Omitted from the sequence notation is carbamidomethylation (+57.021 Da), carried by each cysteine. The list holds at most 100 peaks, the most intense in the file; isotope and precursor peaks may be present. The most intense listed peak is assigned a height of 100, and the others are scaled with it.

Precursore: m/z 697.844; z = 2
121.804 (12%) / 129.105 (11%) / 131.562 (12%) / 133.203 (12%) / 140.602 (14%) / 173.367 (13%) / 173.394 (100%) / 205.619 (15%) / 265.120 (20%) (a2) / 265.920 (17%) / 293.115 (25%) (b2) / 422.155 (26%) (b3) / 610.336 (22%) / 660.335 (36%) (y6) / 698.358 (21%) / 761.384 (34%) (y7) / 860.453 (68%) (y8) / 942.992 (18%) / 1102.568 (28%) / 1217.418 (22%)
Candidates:
  YEEIVTGEAEVR (prob. 90%)
Molecular formula: C60H95N15O23 | Theoretical neutral mass: 1393.6725 Da | Backbone bonds with an ion: 5 of 11 | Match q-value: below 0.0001 | Species: Ferrimicrobium acidiphilum

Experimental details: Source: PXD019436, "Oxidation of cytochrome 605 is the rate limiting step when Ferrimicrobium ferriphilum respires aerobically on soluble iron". Biological source: Ferrimicrobium acidiphilum DSM 19497. The sample: run type: fraction series; strain: DSM 19497; material: cells; fraction: basic reverse phase fraction 03. Digestion protease: trypsin. Mass spectrometer: Orbitrap Fusion. Fragmentation method: HCD.